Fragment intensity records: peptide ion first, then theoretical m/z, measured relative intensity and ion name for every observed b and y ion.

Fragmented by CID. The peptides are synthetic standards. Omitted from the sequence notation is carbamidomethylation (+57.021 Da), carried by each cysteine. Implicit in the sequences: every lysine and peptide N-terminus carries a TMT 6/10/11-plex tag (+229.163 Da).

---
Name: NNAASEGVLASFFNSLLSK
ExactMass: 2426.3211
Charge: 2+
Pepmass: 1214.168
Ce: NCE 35
mz_array: [344.213, 376.276, 458.256, 463.308, 529.293, 576.392, 600.330, 636.363, 687.362, 689.476, 728.424, 776.508, 777.958, 816.405, 870.990, 873.426, 890.551, 914.506, 972.495, 985.543, 1037.619, 1042.565, 1085.579, 1156.616, 1184.688, 1243.648, 1271.720, 1342.757, 1390.716, 1455.841, 1537.785, 1554.909, 1611.931, 1651.828, 1738.860, 1740.973, 1828.005, 1851.944, 1899.042, 1965.028, 1970.080]
intensity_array: [4.2, 23.9, 16.9, 33.8, 32.4, 29.6, 39.4, 4.2, 25.3, 14.1, 2.8, 38.0, 11.3, 53.5, 2.8, 38.0, 25.3, 28.2, 74.7, 9.9, 38.0, 18.3, 53.5, 80.3, 31.0, 12.7, 60.5, 76.1, 1.4, 100.0, 16.9, 12.7, 74.7, 12.7, 5.6, 22.5, 23.9, 23.9, 22.5, 15.5, 12.7]
annotation: ["b1", "y1", "b2", "y2", "b3", "y3", "b4", "y9(2+)", "b5", "y4", "y11(2+)", "y5", "y12(2+)", "b6", "y14(2+)", "b7", "y6", "y15(2+)", "b8", "y17(2+)", "y7", "y18(2+)", "b9", "b10", "y8", "b11", "y9", "y10", "b12", "y11", "b13", "y12", "y13", "b14", "b15", "y14", "y15", "b16", "y16", "b17", "y17"]

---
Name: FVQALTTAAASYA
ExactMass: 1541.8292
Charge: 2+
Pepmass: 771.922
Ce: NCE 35
mz_array: [411.187, 482.225, 604.366, 654.309, 675.403, 755.357, 788.487, 889.534, 990.582, 1061.619, 1132.656, 1203.693]
intensity_array: [25.0, 25.0, 25.0, 50.0, 25.0, 100.0, 100.0, 50.0, 50.0, 75.0, 75.0, 75.0]
annotation: ["y4", "y5", "b3", "y7", "b4", "y8", "b5", "b6", "b7", "b8", "b9", "b10"]

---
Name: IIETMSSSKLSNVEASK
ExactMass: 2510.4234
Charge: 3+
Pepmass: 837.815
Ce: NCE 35
mz_array: [343.254, 376.276, 456.338, 463.308, 534.345, 538.811, 585.381, 663.387, 686.429, 717.440, 718.415, 760.956, 762.456, 774.957, 804.472, 817.469, 818.473, 847.988, 875.495, 876.499, 904.501, 913.508, 925.029, 963.531, 989.550, 991.533, 1025.069, 1028.553, 1068.585, 1076.615, 1078.565, 1085.095, 1435.823, 1520.905, 1548.907, 1635.939]
intensity_array: [20.0, 13.0, 13.0, 15.0, 29.0, 2.0, 22.0, 32.0, 11.0, 11.0, 36.0, 14.0, 15.0, 43.0, 23.0, 18.0, 22.0, 13.0, 50.0, 30.0, 9.0, 19.0, 40.0, 61.0, 48.0, 5.0, 17.0, 44.0, 12.0, 27.0, 6.0, 100.0, 1.0, 4.0, 1.0, 2.0]
annotation: ["b1", "y1", "b2", "y2", "y3", "y8(2+)", "b3", "y4", "b4", "y9(2+)", "b9(2+)", "y10(2+)", "y5", "b10(2+)", "y11(2+)", "b5", "b11(2+)", "y12(2+)", "b12(2+)", "y6", "b6", "y13(2+)", "b13(2+)", "y7", "b14(2+)", "b7", "b15(2+)", "y15(2+)", "b16(2+)", "y8", "b8", "y16(2+)", "b9", "y10", "b10", "b11"]

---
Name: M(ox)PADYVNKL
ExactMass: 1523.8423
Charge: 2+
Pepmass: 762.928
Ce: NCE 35
mz_array: [377.206, 489.360, 545.295, 574.829, 603.403, 660.322, 697.381, 702.471, 823.386, 865.534, 922.454, 980.561, 1036.497, 1148.651]
intensity_array: [33.0, 5.0, 3.0, 7.0, 11.0, 51.0, 16.0, 8.0, 3.0, 100.0, 3.0, 6.0, 3.0, 92.0]
annotation: ["b1", "y2", "b3", "y8(2+)", "y3", "b4", "b8(2+)", "y4", "b5", "y5", "b6", "y6", "b7", "y8"]

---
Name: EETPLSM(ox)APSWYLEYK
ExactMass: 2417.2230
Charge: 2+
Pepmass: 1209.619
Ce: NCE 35
mz_array: [359.213, 376.276, 488.255, 539.339, 589.303, 668.382, 686.356, 781.466, 799.440, 810.402, 866.945, 886.472, 915.471, 944.529, 965.995, 1033.507, 1104.544, 1130.608, 1217.640, 1288.629, 1314.693, 1385.730, 1474.708, 1532.766, 1619.798, 1637.772, 1732.882, 1750.856, 1829.935, 1879.899, 1930.982]
intensity_array: [7.0, 12.0, 31.0, 29.0, 43.0, 21.0, 1.0, 21.0, 25.0, 2.0, 2.0, 22.0, 8.0, 28.0, 2.0, 20.0, 39.0, 14.0, 4.0, 4.0, 100.0, 42.0, 5.0, 7.0, 12.0, 5.0, 2.0, 6.0, 28.0, 11.0, 8.0]
annotation: ["b1", "y1", "b2", "y2", "b3", "y3", "b4", "y4", "b5", "y11(2+)", "y12(2+)", "b6", "y13(2+)", "y5", "y14(2+)", "b7", "b8", "y6", "y7", "b10", "y8", "y9", "b11", "y10", "y11", "b12", "y12", "b13", "y13", "b14", "y14"]

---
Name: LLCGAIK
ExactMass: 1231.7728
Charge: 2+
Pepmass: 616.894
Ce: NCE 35
mz_array: [343.254, 376.276, 445.770, 456.338, 489.360, 560.397, 673.390, 744.428, 777.449, 857.512, 890.533]
intensity_array: [90.0, 90.0, 2.0, 73.0, 37.0, 15.0, 15.0, 40.0, 86.0, 49.0, 100.0]
annotation: ["b1", "y1", "y6(2+)", "b2", "y2", "y3", "b4", "b5", "y5", "b6", "y6"]

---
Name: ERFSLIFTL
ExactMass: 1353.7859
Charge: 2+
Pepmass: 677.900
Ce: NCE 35
mz_array: [233.150, 359.213, 375.211, 380.218, 431.753, 488.295, 493.302, 498.797, 515.314, 561.829, 606.386, 612.353, 662.382, 749.414, 862.498, 975.582, 996.588, 1122.651, 1223.699]
intensity_array: [10.0, 4.0, 6.0, 3.0, 14.0, 43.0, 2.0, 1.0, 4.0, 100.0, 2.0, 87.0, 8.0, 2.0, 15.0, 45.0, 5.0, 27.0, 2.0]
annotation: ["y2", "b1", "b4(2+)", "y3", "b5(2+)", "b6(2+)", "y4", "y8(2+)", "b2", "b7(2+)", "y5", "b8(2+)", "b3", "b4", "b5", "b6", "y8", "b7", "b8"]

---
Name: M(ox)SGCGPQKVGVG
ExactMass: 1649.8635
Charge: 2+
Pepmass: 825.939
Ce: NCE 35
mz_array: [377.206, 457.287, 464.238, 521.259, 565.813, 594.324, 637.840, 660.844, 681.290, 688.456, 710.378, 738.311, 788.423, 913.567, 963.423, 970.588, 1130.619, 1187.640, 1274.672, 1419.749, 1476.770]
intensity_array: [9.0, 3.0, 3.0, 3.0, 1.0, 1.0, 3.0, 54.0, 7.0, 9.0, 100.0, 25.0, 52.0, 8.0, 3.0, 11.0, 4.0, 7.0, 14.0, 1.0, 1.0]
annotation: ["b1", "y7(2+)", "b2", "b3", "y9(2+)", "y10(2+)", "y11(2+)", "b8(2+)", "b4", "y5", "b9(2+)", "b5", "b11(2+)", "y7", "b7", "y8", "y9", "y10", "y11", "b9", "b10"]

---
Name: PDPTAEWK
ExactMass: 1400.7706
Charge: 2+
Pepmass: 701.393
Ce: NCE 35
mz_array: [376.276, 442.250, 562.355, 640.350, 691.398, 711.387, 762.435, 840.430, 960.535, 1026.509, 1075.562]
intensity_array: [6.0, 100.0, 16.0, 2.0, 2.0, 2.0, 3.0, 9.0, 94.0, 2.0, 1.0]
annotation: ["y1", "b2", "y2", "b4", "y3", "b5", "y4", "b6", "y6", "b7", "y7"]

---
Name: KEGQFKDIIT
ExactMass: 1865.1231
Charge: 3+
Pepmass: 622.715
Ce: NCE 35
mz_array: [358.739, 451.279, 483.297, 524.813, 703.442, 760.956, 817.498, 818.518, 874.040, 1150.667]
intensity_array: [100.0, 60.0, 40.0, 40.0, 20.0, 100.0, 60.0, 60.0, 20.0, 20.0]
annotation: ["b2(2+)", "b4(2+)", "y6(2+)", "b5(2+)", "b6(2+)", "b7(2+)", "b8(2+)", "y5", "b9(2+)", "y8"]

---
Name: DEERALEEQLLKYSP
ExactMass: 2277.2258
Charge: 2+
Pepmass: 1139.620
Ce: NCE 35
mz_array: [345.197, 474.240, 603.282, 665.328, 668.372, 721.870, 723.424, 759.383, 760.432, 778.412, 830.421, 836.508, 838.483, 903.004, 943.505, 949.592, 957.041, 967.525, 1038.573, 1072.547, 1077.651, 1082.089, 1201.590, 1206.693, 1329.648, 1335.736, 1442.732, 1448.820, 1519.857, 1555.817, 1675.958, 1934.043]
intensity_array: [3.0, 2.0, 4.0, 1.0, 4.0, 3.0, 9.0, 5.0, 1.0, 2.0, 4.0, 7.0, 19.0, 24.0, 13.0, 7.0, 76.0, 70.0, 68.0, 66.0, 10.0, 100.0, 12.0, 11.0, 4.0, 3.0, 6.0, 2.0, 4.0, 12.0, 2.0, 2.0]
annotation: ["b1", "b2", "b3", "b9(2+)", "y9(2+)", "b10(2+)", "y4", "b4", "y11(2+)", "b11(2+)", "b5", "y5", "y12(2+)", "y13(2+)", "b6", "y6", "b12(2+)", "y14(2+)", "b13(2+)", "b7", "y7", "b14(2+)", "b8", "y8", "b9", "y9", "b10", "y10", "y11", "b11", "y12", "y14"]

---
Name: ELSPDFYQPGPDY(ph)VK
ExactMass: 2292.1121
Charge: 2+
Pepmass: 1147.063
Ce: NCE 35
mz_array: [359.213, 376.276, 472.297, 475.344, 542.768, 559.329, 656.382, 718.374, 771.409, 833.401, 867.903, 911.419, 918.477, 930.453, 987.475, 1081.540, 1084.528, 1209.599, 1212.586, 1306.652, 1363.673, 1375.650, 1522.718, 1575.753, 1637.745, 1734.798, 1818.782, 1821.830, 1917.851, 1934.914]
intensity_array: [6.0, 10.0, 11.0, 3.0, 2.0, 21.0, 1.0, 17.0, 42.0, 2.0, 1.0, 1.0, 12.0, 9.0, 19.0, 31.0, 100.0, 82.0, 1.0, 2.0, 5.0, 8.0, 25.0, 12.0, 5.0, 16.0, 2.0, 4.0, 5.0, 2.0]
annotation: ["b1", "y1", "b2", "y2", "y7(2+)", "b3", "b4", "y3", "b5", "y4", "y12(2+)", "y13(2+)", "b6", "y5", "y6", "b7", "y7", "b8", "y8", "b9", "b10", "y9", "y10", "b12", "y11", "y12", "b13", "y13", "b14", "y14"]